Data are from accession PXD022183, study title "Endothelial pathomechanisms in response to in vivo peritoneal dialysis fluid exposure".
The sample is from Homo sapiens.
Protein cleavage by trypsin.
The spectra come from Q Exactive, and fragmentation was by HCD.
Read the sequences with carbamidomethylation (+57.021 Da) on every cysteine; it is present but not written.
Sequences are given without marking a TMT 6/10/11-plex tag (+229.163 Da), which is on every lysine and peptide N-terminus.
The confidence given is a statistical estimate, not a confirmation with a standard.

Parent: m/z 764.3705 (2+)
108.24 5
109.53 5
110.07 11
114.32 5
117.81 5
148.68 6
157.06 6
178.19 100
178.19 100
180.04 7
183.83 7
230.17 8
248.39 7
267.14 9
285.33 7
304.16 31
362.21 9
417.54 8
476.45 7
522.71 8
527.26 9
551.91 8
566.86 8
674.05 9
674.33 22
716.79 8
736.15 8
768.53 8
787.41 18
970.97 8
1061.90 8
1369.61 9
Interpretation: CHFIHNADER
Est. probability: 0.90
Other possibilities: n/a
Mods: only the fixed ones
Theoretical neutral mass: 1526.7251 Da
Precursor error: +0.9 ppm
From protein: mRNA decay activator protein ZFP36L2 (ZFP36L2, P47974)
Residues: 212-221
Order taken from the database: C1-H2, H5-D8, E9-R10
Fragment matches: y2 (304.16), b3 (674.33), b4 (787.41), immonium H (110.07), a1 (362.21), b2 (527.26), whole tag (230.17)